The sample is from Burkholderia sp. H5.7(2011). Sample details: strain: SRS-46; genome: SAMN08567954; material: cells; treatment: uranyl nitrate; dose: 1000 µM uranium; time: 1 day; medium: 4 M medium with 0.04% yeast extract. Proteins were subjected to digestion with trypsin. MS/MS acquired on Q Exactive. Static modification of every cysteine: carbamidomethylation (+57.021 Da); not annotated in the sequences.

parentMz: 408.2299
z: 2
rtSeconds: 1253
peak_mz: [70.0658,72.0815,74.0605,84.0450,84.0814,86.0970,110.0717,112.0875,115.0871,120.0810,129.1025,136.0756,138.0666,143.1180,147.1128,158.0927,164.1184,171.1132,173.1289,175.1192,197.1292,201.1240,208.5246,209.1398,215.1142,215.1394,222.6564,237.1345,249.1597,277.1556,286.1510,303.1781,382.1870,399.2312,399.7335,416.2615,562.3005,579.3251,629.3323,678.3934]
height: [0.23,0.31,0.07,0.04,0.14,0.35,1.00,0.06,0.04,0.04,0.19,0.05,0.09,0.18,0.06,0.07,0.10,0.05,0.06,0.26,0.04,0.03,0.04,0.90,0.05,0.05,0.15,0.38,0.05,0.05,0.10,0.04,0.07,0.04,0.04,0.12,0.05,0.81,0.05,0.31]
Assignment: HVYLAGR
Confidence in the match: 0.99
Backbone bonds with an ion: 5 of 6
Fragment ions: [(175.1192, "y1"), (303.1781, "y3"), (416.2615, "y4"), (579.3251, "y5"), (678.3934, "y6"), (237.1345, "b2"), (158.0927, "y1-NH3"), (215.1142, "y2-NH3"), (286.1510, "y3-NH3"), (562.3005, "y5-NH3"), (382.1870, "b3-H2O"), (209.1398, "a2"), (249.1597, "internal YL-CO"), (277.1556, "internal YL"), (72.0815, "V immonium"), (86.0970, "L/I immonium"), (110.0717, "H immonium"), (112.0875, "R-NH3 immonium"), (136.0756, "Y immonium")]